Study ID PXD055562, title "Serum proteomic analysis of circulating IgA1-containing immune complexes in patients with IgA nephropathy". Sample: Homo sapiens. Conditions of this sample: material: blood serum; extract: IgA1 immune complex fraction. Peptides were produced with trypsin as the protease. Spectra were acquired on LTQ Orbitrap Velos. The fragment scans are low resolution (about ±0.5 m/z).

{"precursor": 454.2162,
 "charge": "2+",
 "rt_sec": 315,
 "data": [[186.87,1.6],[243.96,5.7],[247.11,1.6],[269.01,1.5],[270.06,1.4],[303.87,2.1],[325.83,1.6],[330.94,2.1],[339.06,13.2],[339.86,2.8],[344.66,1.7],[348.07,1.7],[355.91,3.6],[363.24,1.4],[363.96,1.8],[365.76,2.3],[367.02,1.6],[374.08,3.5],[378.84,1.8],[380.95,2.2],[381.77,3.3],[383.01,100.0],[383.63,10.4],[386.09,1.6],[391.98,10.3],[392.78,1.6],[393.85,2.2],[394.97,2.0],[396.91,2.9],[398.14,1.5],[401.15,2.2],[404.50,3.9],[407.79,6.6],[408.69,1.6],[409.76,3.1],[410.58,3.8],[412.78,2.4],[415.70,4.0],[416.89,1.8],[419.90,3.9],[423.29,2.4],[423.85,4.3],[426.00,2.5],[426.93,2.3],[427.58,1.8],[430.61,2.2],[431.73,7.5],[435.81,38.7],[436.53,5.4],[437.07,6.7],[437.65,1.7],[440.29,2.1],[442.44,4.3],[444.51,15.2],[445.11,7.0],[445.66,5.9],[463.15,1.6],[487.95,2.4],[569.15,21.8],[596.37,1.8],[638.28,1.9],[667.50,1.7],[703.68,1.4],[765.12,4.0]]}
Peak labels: 569.15 y5, 765.12 y7, 383.01 y7++, 339.06 b4, 435.81 b5
Proposed sequence: AAPVPSDNH (moderate, 80%); else something unlisted (very low, 20%)
Neutral mass: 906.418 Da